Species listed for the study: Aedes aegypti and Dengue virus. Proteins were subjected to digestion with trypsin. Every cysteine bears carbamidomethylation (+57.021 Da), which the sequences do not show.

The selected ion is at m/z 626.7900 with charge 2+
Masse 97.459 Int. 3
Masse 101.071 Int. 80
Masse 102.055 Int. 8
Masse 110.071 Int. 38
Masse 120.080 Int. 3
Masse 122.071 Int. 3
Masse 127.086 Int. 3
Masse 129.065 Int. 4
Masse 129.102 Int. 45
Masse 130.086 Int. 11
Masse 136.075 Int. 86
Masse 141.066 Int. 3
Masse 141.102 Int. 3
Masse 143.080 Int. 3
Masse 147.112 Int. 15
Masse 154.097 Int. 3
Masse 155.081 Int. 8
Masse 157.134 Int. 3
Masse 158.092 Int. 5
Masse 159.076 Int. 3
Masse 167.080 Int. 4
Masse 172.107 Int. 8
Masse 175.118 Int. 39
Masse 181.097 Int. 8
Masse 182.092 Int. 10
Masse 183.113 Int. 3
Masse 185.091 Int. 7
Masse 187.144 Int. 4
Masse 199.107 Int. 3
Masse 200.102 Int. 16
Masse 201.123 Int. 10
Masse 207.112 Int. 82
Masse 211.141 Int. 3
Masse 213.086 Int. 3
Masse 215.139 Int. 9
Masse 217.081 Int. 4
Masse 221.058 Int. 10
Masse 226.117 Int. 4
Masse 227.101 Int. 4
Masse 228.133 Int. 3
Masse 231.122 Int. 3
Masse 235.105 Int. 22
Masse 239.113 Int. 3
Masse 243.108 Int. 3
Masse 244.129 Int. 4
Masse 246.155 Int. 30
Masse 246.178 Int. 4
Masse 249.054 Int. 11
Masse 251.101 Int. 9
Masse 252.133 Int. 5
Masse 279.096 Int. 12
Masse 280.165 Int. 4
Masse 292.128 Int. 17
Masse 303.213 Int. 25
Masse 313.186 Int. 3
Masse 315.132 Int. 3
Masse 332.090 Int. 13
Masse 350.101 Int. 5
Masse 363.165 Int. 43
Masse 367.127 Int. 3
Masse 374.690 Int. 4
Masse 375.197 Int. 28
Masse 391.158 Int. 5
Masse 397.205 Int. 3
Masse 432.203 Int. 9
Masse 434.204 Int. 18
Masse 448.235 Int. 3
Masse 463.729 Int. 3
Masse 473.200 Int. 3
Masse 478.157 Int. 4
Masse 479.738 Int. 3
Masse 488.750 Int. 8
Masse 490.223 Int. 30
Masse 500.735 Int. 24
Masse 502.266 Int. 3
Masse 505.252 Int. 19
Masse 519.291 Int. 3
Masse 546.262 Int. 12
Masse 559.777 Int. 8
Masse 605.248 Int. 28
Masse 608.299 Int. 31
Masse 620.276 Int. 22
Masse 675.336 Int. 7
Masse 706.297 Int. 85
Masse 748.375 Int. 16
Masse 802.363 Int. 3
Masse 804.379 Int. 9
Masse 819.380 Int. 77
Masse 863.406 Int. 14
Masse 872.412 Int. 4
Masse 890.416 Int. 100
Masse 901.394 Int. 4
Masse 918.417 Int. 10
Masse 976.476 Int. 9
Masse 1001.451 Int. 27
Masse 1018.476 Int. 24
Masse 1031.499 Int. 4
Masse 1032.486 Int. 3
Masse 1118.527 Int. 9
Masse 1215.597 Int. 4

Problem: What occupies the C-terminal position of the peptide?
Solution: Arginine, symbol R.

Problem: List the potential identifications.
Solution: AYQALTDDEAR
Assignment confidence: 0.90
Could also be: none

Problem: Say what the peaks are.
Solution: 890.416 is y8; 136.075 is imm Y; 706.297 is y6; 207.112 is a2; 101.071 is imm Q; 819.380 is y7; 363.165 is b3; 175.118 is y1; 490.223 is y4; 246.155 is y2; 375.197 is y3; 605.248 is y5; 1001.451 is y9-17; 500.735 is y9-18(2+); 1018.476 is y9; 235.105 is b2; 434.204 is b4; 292.128 is int(YQ); 200.102 is int(QA); 215.139 is int(LT); 172.107 is int(QA-28); 102.055 is imm E; 158.092 is y1-17; 872.412 is y8-18; 187.144 is int(LT-28); 217.081 is int(TD); 313.186 is int(QAL); 473.200 is y4-17